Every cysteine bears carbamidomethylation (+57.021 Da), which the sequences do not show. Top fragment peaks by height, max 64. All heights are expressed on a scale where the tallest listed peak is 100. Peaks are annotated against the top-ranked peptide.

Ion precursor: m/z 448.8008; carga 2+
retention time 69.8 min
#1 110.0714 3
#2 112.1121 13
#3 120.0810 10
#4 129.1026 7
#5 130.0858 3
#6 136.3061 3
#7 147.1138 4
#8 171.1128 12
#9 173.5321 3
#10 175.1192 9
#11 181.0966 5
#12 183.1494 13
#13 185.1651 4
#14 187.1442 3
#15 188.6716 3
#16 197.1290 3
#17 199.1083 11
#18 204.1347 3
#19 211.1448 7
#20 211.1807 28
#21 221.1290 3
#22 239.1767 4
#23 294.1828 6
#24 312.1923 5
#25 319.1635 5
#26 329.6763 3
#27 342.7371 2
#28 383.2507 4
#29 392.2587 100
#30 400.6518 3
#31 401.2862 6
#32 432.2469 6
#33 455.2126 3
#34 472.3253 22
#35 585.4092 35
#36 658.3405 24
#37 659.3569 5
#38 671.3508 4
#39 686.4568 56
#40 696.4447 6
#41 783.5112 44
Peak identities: y1 +R = 175.1192 | y3 +LL = 401.2862 | y4 +A = 472.3253 | y5 +L = 585.4092 | y6 +T = 686.4568 | y7 +P = 783.5112 | y7^2+ = 392.2587 | b2 +IP = 211.1448 | b3 +T = 312.1923 | y7-H2O^2+ = 383.2507 | b3-H2O = 294.1828 | a2 = 183.1494 | internal PT-CO = 171.1128 | internal PT-H2O = 181.0966 | internal PT = 199.1083
Possible sequences:
1) IPTLALLR (99%)
PTMs: none
Molecular formula: C42H77N11O10
Calculated monoisotopic mass: 895.5855 Da
Error: +1.7 ppm
Explained intensity: 68%
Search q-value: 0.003
Protein: Thioredoxin domain-containing protein 9 (Txndc9, Q9CQ79)
Position in protein: 143-150
Measured neutral mass: 895.587 Da
Order not fixed by the main ion series: none

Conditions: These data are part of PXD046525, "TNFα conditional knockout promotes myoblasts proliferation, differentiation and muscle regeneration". The sample under study is from Mus musculus. The sample: material: primary myoblasts; genotype: floxed control (Tnf flox); time: 2 days differentiation; extract: cytoplasmic protein fraction. Protease: trypsin. Instrument: Orbitrap Exploris 480; fragmentation: HCD.